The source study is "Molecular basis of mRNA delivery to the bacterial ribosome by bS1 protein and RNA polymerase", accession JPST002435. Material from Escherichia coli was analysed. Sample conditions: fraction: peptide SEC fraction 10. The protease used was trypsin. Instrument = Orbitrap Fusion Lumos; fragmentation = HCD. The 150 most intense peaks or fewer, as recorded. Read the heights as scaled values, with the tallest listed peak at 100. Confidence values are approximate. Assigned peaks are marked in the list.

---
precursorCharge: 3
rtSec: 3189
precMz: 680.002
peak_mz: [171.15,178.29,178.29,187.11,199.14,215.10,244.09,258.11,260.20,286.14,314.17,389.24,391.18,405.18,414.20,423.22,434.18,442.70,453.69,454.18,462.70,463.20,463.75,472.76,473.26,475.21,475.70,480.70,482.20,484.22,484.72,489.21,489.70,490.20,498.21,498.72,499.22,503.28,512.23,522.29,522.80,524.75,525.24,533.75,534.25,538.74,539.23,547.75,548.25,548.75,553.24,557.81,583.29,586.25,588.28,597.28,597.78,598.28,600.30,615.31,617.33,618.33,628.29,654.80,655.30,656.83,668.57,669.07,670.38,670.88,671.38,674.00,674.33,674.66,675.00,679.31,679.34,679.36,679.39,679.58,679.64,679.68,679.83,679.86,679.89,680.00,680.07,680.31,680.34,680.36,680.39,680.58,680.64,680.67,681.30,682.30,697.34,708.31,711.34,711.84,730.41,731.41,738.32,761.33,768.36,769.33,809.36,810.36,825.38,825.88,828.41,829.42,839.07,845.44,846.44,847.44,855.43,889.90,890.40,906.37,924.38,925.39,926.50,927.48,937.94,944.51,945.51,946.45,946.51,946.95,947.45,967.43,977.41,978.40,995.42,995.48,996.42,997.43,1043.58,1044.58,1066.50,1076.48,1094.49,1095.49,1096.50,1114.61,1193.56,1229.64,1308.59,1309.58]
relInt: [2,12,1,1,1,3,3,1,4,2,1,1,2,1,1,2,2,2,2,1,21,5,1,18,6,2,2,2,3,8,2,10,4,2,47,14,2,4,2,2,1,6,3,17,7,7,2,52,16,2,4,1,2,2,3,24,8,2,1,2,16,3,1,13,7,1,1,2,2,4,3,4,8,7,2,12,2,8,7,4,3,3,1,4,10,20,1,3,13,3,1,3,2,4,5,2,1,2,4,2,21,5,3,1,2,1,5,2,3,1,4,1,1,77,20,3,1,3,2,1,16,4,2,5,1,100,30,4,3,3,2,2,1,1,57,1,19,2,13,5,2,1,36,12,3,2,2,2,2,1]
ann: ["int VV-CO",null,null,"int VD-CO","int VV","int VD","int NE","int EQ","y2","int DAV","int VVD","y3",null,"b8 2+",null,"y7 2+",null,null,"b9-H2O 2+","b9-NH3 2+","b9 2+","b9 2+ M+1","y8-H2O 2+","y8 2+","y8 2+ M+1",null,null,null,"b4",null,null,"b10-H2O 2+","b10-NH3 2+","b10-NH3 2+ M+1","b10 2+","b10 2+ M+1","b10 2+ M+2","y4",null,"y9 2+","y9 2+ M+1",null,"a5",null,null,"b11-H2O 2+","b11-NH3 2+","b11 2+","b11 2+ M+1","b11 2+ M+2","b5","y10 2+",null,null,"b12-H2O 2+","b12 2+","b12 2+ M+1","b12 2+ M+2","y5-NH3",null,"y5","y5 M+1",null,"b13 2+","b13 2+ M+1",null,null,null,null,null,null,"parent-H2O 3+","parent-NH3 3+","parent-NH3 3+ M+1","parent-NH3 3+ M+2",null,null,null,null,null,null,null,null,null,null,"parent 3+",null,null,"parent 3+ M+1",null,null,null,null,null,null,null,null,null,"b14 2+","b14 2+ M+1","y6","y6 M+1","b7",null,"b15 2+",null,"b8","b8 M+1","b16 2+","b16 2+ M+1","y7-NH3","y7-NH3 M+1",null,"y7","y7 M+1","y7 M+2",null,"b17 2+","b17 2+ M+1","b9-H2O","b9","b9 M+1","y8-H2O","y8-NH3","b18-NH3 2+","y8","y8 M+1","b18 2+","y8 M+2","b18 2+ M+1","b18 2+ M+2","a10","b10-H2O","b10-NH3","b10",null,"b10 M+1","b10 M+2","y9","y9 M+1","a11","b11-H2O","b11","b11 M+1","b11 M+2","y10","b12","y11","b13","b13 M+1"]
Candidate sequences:
#1 SEQHAQGADAVVDLNNELK (secure)
Formula: C84H136N26O33
Calculated monoisotopic mass: 2036.9763 Da
Intensity explained: 83%
Bond coverage: 14 of 18
From protein: Lysine--tRNA ligase (lysS, Q8XD57)
Residues: 2-20
Organism: Escherichia coli
Order not fixed by the main ion series: S1-H4, Q6-G7